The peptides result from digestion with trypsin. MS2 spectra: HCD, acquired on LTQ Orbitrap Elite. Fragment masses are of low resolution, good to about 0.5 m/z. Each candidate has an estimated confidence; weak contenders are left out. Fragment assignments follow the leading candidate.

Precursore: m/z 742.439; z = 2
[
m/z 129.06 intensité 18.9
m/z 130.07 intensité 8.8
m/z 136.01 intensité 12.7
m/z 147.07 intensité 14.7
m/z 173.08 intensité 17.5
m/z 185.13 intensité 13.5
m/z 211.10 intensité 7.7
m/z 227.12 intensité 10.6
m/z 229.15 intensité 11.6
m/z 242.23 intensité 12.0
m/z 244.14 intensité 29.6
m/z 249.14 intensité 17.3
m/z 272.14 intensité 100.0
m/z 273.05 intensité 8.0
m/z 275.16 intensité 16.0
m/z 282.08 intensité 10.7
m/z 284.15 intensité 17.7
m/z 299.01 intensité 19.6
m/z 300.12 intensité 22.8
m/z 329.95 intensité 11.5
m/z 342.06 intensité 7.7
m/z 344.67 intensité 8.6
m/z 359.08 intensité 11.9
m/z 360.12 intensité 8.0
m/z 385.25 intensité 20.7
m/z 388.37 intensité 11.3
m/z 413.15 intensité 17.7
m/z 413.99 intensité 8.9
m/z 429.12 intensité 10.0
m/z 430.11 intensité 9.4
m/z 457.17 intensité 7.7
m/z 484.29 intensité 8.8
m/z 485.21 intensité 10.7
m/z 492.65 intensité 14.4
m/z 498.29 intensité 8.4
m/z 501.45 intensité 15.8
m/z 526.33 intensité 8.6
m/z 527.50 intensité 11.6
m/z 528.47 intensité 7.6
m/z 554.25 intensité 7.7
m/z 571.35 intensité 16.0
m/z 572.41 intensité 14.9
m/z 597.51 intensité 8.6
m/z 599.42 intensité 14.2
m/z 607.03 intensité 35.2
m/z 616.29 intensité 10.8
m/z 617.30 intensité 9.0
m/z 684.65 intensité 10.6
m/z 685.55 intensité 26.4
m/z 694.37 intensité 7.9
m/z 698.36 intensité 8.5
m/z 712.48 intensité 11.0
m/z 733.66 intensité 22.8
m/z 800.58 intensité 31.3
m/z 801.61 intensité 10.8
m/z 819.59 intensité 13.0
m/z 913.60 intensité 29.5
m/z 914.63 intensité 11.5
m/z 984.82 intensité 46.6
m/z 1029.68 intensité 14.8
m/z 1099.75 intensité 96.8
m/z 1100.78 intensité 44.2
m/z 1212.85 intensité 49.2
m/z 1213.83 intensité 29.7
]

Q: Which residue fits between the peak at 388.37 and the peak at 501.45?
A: The two peaks differ by 113.08; this matches leucine or isoleucine (L/I), residue mass 113.08.

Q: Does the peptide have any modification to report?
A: No modifications to list.

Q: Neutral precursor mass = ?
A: The expression (m/z − 1.00728) × 2 evaluates to 1482.863 Da.

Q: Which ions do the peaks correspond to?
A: 272.14 [b3] | 1099.75 [y10] | 1212.85 [y11] | 984.82 [y9] | 1100.78 [y10+i] | 607.03 [y11^2] | 800.58 [y7] | 1213.83 [y11+i] | 244.14 [a3] | 913.60 [y8] | 685.55 [y6] | 733.66 [parent-H2O^2] | 385.25 [b4] | 173.08 [b2] | 275.16 [y2] | 571.35 [b6] | 501.45 [y4] | 572.41 [y5] | 147.07 [y1] | 914.63 [y8+i] | 388.37 [y3] | 801.61 [y7+i] | 457.17 [y8^2] | 554.25 [b6-NH3]

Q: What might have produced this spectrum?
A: DGVIDAIDLALLKK
Estimated probability: 99%

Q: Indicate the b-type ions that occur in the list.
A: b2, b3, b4 and b6.

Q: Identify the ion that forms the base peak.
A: mz=272.14; ion=b3; description=the first 3 residues (DGV), charge 1+

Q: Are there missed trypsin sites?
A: It contains 1, located after K13.